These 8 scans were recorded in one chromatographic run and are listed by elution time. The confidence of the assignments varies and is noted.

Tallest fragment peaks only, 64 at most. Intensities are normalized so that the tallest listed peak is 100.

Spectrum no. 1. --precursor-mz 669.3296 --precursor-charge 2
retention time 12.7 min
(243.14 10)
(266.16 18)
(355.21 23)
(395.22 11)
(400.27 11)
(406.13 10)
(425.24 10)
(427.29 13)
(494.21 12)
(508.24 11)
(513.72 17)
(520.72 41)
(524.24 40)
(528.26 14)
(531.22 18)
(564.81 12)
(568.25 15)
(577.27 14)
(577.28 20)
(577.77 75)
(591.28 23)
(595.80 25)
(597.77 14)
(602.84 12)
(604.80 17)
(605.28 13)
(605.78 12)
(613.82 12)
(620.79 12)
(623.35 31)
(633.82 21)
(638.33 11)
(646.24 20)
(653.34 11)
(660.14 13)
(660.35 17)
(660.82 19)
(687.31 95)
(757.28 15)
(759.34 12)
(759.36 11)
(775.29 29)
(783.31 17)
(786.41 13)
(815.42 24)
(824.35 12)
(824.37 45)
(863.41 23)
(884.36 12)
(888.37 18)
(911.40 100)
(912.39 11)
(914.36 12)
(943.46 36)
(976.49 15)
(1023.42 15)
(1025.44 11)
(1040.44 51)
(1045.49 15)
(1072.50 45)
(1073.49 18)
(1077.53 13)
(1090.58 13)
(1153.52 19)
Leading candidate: no reliable match
Neutral mass: 1336.645 Da

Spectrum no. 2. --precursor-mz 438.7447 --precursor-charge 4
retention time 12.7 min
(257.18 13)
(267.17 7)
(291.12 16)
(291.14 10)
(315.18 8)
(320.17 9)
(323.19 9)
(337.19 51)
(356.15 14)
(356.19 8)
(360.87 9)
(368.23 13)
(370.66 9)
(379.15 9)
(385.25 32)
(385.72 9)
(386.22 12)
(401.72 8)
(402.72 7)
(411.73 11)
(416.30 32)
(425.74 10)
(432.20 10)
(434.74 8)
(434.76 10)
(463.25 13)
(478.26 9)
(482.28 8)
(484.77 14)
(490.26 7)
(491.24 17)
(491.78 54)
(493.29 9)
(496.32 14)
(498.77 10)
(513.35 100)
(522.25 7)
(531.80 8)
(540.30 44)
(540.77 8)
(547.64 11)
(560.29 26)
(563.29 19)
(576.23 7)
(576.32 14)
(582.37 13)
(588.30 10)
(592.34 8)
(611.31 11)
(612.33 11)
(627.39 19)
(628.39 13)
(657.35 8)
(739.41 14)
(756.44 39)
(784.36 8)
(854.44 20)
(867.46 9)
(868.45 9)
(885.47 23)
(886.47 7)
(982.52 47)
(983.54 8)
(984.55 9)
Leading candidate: IKHNT(-18.01)PPPEENPLRK
Match probability: 0.90
Neutral mass: 1750.950 Da
Explained peaks:
ion	m/z
y4	513.35
y8++	491.78
b6++	337.19
y8	982.52
y9++	540.30
y6	756.44
y3	416.30
y7	885.47
y5	627.39
b10++	563.29
y6-NH3	739.41
y4-NH3	496.32
b5	576.32
y4++	257.18
b11-H2O++	611.31
b9++	498.77
b8-NH3++	425.74
HNT(-18.01)P internal	432.20
y7-NH3	868.45
y7-H2O	867.46
b7++	385.72
b4	493.29
b9-NH3++	490.26

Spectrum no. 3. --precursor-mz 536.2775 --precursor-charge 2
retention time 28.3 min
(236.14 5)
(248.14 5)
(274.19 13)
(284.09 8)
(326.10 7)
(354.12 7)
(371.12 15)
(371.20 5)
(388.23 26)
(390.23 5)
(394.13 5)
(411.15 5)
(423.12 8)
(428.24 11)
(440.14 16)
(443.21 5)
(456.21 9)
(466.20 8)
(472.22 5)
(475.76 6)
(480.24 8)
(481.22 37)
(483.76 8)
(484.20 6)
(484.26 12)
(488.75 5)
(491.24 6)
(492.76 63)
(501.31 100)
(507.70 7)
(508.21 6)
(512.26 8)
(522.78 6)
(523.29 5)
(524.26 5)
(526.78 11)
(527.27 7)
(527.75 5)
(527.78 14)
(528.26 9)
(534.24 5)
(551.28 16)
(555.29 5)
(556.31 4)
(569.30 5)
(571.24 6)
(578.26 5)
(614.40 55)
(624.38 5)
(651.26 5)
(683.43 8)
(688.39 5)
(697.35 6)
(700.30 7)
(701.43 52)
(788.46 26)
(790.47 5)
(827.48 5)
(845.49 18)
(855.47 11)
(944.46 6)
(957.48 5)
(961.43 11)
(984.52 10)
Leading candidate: N(-17.03)EGSSIINVR
Match probability: 0.75
Neutral mass: 1070.540 Da
Explained peaks:
ion	m/z
y4	501.31
y5	614.40
y6	701.43
y7	788.46
y3	388.23
y8	845.49
b5-H2O	440.14
b4	371.12
y2	274.19
y6-H2O	683.43
b3	284.09
p-H2O++	527.27
b6	571.24
y3-NH3	371.20
y8-H2O	827.48

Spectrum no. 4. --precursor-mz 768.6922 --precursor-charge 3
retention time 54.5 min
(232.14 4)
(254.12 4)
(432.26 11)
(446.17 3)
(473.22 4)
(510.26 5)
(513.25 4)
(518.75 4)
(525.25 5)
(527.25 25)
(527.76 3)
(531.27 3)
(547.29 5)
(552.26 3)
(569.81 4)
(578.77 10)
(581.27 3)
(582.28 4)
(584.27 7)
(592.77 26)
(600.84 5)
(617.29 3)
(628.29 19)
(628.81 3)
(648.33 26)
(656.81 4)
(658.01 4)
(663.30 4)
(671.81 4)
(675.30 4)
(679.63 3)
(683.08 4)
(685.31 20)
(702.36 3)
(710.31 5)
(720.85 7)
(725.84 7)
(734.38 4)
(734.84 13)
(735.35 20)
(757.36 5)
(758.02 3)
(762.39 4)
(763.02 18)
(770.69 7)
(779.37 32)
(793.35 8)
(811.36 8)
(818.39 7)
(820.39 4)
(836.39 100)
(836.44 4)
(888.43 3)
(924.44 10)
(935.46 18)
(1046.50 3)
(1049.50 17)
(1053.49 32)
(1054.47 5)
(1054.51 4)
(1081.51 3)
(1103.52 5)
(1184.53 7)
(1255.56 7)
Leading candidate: not identified
Neutral mass: 2303.055 Da

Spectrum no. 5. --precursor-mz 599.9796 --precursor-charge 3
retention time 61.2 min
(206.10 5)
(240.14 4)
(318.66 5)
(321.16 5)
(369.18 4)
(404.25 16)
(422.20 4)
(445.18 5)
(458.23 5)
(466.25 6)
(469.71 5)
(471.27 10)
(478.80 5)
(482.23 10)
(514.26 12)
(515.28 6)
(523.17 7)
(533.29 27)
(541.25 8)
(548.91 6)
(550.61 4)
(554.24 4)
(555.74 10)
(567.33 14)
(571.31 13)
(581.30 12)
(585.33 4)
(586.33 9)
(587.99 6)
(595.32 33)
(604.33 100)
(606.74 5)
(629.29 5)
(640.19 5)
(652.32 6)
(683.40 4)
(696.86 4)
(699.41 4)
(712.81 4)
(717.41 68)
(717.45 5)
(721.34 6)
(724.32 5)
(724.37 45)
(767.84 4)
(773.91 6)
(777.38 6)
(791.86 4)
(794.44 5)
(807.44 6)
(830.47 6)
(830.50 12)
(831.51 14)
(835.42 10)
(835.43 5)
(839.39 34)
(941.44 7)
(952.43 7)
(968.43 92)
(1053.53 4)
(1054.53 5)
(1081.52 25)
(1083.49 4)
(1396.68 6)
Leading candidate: EVD(-18.01)RLEDELLAEKEK
Match probability: 0.20
Alternatives: EVDRLE(-18.01)DELLAEKEK - 0.20; E(-18.01)VDRLEDELLAEKEK - 0.20; EVDRLED(-18.01)ELLAEKEK - 0.10
Neutral mass: 1796.917 Da
Explained peaks under the best match:
ion	m/z
y5	604.33
b8	968.43
y6	717.41
b6	724.37
b7	839.39
b5	595.32
y4	533.29
b9	1081.52
y3	404.25
a5	567.33
y7	830.50
RLED internal	514.26
b4	482.23
y5-H2O	586.33
y4-H2O	515.28
y6-H2O	699.41

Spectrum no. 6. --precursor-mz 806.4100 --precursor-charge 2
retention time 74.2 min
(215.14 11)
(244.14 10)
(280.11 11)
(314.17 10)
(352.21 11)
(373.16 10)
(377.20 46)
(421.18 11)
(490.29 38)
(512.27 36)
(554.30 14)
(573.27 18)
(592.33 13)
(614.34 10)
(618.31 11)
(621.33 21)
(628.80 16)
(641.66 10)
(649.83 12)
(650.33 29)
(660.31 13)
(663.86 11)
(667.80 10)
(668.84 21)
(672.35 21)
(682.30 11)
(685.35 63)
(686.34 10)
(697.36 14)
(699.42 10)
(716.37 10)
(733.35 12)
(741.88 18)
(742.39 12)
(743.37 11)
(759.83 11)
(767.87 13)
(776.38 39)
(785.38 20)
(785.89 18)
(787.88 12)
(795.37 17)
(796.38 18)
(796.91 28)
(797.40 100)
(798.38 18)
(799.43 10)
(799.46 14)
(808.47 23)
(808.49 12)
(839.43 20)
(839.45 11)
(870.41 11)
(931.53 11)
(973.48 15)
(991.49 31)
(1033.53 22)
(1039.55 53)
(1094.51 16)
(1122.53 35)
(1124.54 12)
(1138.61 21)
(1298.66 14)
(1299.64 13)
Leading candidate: unknown
Neutral mass: 1610.805 Da

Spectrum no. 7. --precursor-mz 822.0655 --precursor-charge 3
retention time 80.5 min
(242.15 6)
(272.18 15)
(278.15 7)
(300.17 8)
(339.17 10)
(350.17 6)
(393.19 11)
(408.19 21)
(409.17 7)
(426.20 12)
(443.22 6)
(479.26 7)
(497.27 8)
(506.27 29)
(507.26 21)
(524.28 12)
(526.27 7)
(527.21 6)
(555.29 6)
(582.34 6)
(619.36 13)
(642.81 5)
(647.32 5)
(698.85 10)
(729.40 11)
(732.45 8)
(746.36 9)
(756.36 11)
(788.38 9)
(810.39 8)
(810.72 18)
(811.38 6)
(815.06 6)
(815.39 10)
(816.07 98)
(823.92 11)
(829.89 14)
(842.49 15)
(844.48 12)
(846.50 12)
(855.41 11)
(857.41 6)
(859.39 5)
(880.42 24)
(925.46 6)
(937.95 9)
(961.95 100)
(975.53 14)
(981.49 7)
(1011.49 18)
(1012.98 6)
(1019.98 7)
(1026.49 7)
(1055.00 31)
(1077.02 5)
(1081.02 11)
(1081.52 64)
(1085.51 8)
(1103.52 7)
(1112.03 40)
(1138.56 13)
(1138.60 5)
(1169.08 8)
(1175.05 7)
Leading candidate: QINSVYAFDLQGDK(+14.02)W(+15.99)YLDMK
Match probability: 0.15
Alternatives: QINSVYAFD(+14.02)LQGDKWYLDM(+15.99)K - 0.10; QINSVYAFDLQGD(+14.02)KWYLDM(+15.99)K - 0.05
Neutral mass: 2463.175 Da
Explained peaks under the best match:
ion	m/z
y15++	961.95
p-H2O+++	816.07
y18++	1112.03
y17++	1055.00
y4	506.27
y14++	880.42
y7++	507.26
y16++	1011.49
b4-NH3	426.20
b5-H2O	524.28
b3-NH3	339.17
b14-H2O++	788.38
b18-NH3++	1085.51
y2	278.15
y18-NH3++	1103.52
b4	443.22
b2	242.15

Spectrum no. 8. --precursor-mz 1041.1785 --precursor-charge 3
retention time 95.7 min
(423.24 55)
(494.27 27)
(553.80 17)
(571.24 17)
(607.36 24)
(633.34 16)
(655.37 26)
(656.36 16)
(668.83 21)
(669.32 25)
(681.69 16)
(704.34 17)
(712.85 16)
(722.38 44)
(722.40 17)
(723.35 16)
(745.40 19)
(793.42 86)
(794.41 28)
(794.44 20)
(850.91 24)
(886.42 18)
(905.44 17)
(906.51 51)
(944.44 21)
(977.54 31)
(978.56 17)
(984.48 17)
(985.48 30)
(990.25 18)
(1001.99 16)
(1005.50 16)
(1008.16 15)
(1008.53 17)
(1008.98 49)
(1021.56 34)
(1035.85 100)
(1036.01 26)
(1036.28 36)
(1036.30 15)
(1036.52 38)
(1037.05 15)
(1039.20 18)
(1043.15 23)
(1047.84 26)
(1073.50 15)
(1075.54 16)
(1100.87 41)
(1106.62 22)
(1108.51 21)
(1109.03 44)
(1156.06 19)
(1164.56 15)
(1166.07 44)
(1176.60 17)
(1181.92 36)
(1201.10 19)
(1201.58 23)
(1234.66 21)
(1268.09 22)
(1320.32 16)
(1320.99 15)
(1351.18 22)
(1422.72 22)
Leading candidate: unassigned
Neutral mass: 3120.514 Da

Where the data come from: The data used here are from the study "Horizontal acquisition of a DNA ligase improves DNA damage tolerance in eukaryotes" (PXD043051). The biological material was derived from Adineta vaga. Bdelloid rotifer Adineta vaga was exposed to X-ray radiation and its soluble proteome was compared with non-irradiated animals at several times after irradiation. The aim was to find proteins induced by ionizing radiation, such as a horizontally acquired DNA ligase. Proteolytic enzyme: trypsin. Data acquired on timsTOF Pro.